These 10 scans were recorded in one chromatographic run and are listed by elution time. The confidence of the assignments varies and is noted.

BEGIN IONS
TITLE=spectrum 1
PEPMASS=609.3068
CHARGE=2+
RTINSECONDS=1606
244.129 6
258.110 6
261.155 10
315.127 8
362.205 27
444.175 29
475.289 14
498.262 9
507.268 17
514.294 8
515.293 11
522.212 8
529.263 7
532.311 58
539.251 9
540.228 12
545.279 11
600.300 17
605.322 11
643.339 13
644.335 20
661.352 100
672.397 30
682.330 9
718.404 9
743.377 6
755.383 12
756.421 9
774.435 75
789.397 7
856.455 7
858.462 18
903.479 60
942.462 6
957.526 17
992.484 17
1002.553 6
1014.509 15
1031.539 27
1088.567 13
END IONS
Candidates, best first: unidentified

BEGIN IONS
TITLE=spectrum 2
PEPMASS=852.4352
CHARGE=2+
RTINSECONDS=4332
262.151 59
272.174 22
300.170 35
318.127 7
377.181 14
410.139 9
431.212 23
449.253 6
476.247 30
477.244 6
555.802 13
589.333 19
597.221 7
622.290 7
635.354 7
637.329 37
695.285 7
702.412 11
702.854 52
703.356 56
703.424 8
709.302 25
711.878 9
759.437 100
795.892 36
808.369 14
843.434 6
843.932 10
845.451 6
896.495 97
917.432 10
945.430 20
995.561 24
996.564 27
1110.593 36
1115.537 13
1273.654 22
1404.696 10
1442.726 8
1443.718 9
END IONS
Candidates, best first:
1. IWMYDVHGLIVDSR | 99%
Formula: C78H118N20O21S | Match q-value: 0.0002
Fragment matches: 262.151 -> y2; 272.174 -> a2; 300.170 -> b2; 318.127 -> internal WM; 377.181 -> y3; 410.139 -> internal MYD; 431.212 -> b3; 476.247 -> y4; 555.802 -> y10++; 589.333 -> y5; 637.329 -> y11++; 702.412 -> y6; 702.854 -> y12++; 703.356 -> y12++ isotope; 709.302 -> b5; 759.437 -> y7; 795.892 -> y13++; 808.369 -> b6; 843.434 -> precursor-H2O++; 843.932 -> precursor-H2O++ isotope; 896.495 -> y8; 917.432 -> a7; 945.430 -> b7; 995.561 -> y9; 996.564 -> y9 isotope; 1110.593 -> y10; 1115.537 -> b9; 1273.654 -> y11; 1404.696 -> y12; 1442.726 -> b12; 1443.718 -> b12 isotope

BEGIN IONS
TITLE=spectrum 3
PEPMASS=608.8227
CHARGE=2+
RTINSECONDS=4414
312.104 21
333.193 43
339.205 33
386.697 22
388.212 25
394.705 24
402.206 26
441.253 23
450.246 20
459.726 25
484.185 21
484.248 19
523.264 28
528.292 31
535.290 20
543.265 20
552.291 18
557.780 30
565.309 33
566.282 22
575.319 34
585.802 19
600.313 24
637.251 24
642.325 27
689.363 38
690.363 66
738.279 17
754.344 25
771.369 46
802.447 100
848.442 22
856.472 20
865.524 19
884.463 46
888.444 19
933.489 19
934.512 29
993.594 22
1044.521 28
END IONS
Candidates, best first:
1. SLT[Dehydrated]MLNELWK | 65%
2. S[Dehydrated]LTMLNELWK | 25%
Fragment matches under the best match: 333.193 -> y2; 441.253 -> internal LT[Dehydrated]ML; 528.292 -> b5; 565.309 -> y9++; 575.319 -> y4; 600.313 -> precursor-NH3++; 642.325 -> b6; 689.363 -> y5; 754.344 -> b7-NH3; 771.369 -> b7; 802.447 -> y6; 884.463 -> b8; 933.489 -> y7

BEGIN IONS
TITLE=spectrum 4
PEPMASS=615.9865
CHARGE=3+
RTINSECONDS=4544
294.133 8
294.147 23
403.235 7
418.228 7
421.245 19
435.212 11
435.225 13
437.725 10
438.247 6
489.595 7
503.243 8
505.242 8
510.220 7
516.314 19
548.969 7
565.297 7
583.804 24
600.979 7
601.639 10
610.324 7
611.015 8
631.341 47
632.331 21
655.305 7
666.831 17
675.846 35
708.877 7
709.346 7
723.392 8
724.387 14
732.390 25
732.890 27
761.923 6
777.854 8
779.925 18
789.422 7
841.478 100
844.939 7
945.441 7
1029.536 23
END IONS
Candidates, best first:
1. GT[Dehydrated]EILSPHGMPLDLLDR | 40%
2. GTE[Dehydrated]ILSPHGMPLDLLDR | 15%
3. GTEILS[Dehydrated]PHGMPLDLLDR | 15%
Fragment matches under the best match: 403.235 -> y3; 421.245 -> y7++; 437.725 -> b9++; 503.243 -> b10++; 516.314 -> y4; 565.297 -> b6-H2O; 583.804 -> y10++; 631.341 -> y5; 632.331 -> y11++; 675.846 -> y12++; 732.390 -> y13++; 732.890 -> y13++ isotope; 779.925 -> y14-H2O++; 841.478 -> y7; 844.939 -> y15-NH3++; 1029.536 -> y9

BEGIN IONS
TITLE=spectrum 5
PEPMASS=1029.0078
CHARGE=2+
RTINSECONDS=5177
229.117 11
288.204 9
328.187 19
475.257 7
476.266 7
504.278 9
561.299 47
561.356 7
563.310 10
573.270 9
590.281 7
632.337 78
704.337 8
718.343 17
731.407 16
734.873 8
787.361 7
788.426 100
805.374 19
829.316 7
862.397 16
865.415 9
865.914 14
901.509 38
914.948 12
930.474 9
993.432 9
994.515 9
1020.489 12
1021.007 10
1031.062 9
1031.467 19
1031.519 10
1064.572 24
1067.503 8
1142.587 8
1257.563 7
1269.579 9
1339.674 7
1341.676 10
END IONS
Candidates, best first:
1. DLVFDQSGMYLGVAGTDVR[Methyl] | 50%
2. DLVFDQSGMYLGVAGTD[Methyl]VR | 40%
Fragment matches under the best match: 229.117 -> b2; 288.204 -> y2; 328.187 -> b3; 475.257 -> b4; 504.278 -> y4; 561.299 -> y5; 590.281 -> b5; 632.337 -> y6; 718.343 -> b6; 731.407 -> y7; 787.361 -> b7-H2O; 788.426 -> y8; 805.374 -> b7; 862.397 -> b8; 865.415 -> y16++; 865.914 -> y16++ isotope; 901.509 -> y9; 914.948 -> y17++; 993.432 -> b9; 1020.489 -> precursor-NH3++; 1064.572 -> y10; 1269.579 -> b11; 1339.674 -> y13

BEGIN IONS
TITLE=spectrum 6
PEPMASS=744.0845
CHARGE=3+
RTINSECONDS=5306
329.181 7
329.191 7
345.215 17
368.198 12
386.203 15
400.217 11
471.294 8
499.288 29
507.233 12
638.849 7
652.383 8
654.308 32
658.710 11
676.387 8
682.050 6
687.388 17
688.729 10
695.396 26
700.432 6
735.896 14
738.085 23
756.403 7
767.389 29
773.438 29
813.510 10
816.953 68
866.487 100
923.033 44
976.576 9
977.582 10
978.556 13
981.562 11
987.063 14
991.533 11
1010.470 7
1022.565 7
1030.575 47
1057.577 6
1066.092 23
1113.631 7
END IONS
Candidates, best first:
1. VASQIVSGVLYHYLVE[Methyl]LPTK | 85%
Formula: C105H168N24O29 | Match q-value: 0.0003
Fragment matches: 329.181 -> internal SQI; 345.215 -> y3; 368.198 -> b4-H2O; 386.203 -> b4; 400.217 -> internal ASQI; 471.294 -> a5; 499.288 -> b5; 638.849 -> y10++; 687.388 -> y18+++; 695.396 -> y11++; 700.432 -> y6; 738.085 -> precursor-H2O+++; 773.438 -> y13++; 813.510 -> y7; 816.953 -> y14++; 866.487 -> y15++; 923.033 -> y16++; 976.576 -> y8; 977.582 -> y8 isotope; 978.556 -> y17-NH3++; 987.063 -> y17++; 1030.575 -> y18++; 1057.577 -> y19-NH3++; 1066.092 -> y19++; 1113.631 -> y9

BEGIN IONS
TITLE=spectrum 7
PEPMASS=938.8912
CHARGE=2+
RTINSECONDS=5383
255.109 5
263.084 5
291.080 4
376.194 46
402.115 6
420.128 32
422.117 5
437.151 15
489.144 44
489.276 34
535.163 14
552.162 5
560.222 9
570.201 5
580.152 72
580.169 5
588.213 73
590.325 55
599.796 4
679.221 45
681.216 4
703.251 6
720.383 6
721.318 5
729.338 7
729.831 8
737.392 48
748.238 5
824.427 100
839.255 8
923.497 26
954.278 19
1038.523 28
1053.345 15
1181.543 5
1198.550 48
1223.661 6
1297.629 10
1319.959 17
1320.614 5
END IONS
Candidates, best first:
1. C[Pyro-carbamidomethyl]FEC[Carbamidomethyl]VC[Carbamidomethyl]DVSFTLSNR | 75%
Fragment matches: 263.084 -> a2; 291.080 -> b2; 376.194 -> y3; 402.115 -> b3-H2O; 420.128 -> b3; 437.151 -> internal FEC[Carbamidomethyl]; 489.276 -> y4; 535.163 -> internal C[Carbamidomethyl]VC[Carbamidomethyl]D; 552.162 -> a4; 580.152 -> b4; 590.325 -> y5; 679.221 -> b5; 729.338 -> y12++; 737.392 -> y6; 824.427 -> y7; 839.255 -> b6; 923.497 -> y8; 954.278 -> b7; 1038.523 -> y9; 1053.345 -> b8; 1181.543 -> y10-NH3; 1198.550 -> y10; 1297.629 -> y11

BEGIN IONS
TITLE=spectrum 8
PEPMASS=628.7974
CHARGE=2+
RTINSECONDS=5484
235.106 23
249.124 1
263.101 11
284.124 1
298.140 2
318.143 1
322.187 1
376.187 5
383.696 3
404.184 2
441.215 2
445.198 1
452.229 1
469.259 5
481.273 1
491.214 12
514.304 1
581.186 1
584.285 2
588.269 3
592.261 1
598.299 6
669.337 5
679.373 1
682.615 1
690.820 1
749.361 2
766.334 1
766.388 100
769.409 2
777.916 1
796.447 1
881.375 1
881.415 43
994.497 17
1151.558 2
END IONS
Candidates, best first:
1. DFLDPGE[Methyl]FFR | 55%
Fragment matches: 235.106 -> a2; 263.101 -> b2; 298.140 -> internal PGE[Methyl]; 322.187 -> y2; 376.187 -> b3; 383.696 -> y6++; 441.215 -> y7++; 452.229 -> y3-NH3; 469.259 -> y3; 491.214 -> b4; 588.269 -> b5; 669.337 -> y5; 749.361 -> y6-NH3; 766.388 -> y6; 881.415 -> y7; 994.497 -> y8

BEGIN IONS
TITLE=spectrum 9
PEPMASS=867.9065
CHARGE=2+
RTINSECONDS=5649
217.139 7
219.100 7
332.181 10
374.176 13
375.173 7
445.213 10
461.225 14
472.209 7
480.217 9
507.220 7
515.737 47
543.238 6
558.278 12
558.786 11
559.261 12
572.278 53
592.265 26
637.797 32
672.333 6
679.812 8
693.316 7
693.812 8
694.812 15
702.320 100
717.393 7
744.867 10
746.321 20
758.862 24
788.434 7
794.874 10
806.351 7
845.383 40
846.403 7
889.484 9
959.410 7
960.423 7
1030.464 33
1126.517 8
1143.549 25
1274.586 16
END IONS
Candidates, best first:
1. KC[Carbamidomethyl]N[Deamidated]NDIVNAIMELAE | 50%
2. KC[Carbamidomethyl]NN[Deamidated]DIVNAIMELAE | 45%
Fragment matches under the best match: 219.100 -> y2; 332.181 -> y3; 374.176 -> internal IME; 445.213 -> internal AIME; 461.225 -> y4; 480.217 -> b8++; 507.220 -> b9-NH3++; 515.737 -> b9++; 572.278 -> b10++; 592.265 -> y5; 637.797 -> b11++; 693.316 -> b12-H2O++; 693.812 -> b12-NH3++; 702.320 -> b12++; 746.321 -> b6; 758.862 -> b13++; 845.383 -> b7; 1030.464 -> b9; 1126.517 -> b10-NH3; 1143.549 -> b10; 1274.586 -> b11

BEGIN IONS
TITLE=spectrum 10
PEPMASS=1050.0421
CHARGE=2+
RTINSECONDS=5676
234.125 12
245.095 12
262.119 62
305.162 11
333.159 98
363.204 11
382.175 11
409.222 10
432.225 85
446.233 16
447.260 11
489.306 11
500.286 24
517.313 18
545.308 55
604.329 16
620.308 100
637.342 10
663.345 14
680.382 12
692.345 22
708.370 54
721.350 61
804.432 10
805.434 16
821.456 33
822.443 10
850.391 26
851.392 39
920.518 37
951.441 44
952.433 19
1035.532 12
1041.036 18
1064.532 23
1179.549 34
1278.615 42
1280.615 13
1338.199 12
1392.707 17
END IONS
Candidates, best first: no peptide assigned

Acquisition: Species sampled: Adineta vaga. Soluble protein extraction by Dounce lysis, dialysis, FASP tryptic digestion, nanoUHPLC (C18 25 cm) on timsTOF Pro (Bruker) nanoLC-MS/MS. Sample details: material: whole animal soluble protein extract. For digestion, trypsin was used. Instrument | timsTOF Pro.